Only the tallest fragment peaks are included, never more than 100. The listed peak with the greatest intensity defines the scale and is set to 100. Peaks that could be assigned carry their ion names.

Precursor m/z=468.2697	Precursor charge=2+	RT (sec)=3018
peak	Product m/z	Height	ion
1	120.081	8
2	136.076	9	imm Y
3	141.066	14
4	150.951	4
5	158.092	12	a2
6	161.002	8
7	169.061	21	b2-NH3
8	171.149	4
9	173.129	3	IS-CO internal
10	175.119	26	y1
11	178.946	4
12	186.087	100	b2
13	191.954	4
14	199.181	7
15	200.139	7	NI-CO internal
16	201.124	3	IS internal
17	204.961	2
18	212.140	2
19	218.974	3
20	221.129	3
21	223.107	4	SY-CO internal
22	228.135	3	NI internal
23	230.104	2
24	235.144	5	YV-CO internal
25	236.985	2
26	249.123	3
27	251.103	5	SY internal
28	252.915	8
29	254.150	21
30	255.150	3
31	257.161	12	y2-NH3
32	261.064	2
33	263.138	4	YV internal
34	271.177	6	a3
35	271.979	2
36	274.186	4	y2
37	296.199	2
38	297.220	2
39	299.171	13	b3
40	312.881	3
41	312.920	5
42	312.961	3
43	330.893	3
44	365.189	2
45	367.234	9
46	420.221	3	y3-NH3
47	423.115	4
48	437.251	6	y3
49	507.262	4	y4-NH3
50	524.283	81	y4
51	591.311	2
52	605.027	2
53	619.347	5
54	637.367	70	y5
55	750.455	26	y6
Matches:
* ANIISYVR	firm
Formula: C42H70N12O12
Monoisotopic mass: 934.5236 Da
Error: +1.3 ppm
Bonds covered: 6 of 7
Precursor neutral mass: 934.525 Da

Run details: The study examines the function and protein binding partners of the bacterial sulfonolipid IOR-1A, an inhibitor of rosette formation in the choanoflagellate Salpingoeca rosetta. Synthetic photoaffinity IOR probes were applied to live cells or lysates of S. rosetta and of the bacteria Algoriphagus machipongonensis and Echinicola pacifica. After UV crosslinking, probe-bound proteins were enriched and identified by chemical proteomics. The peptides result from digestion with trypsin.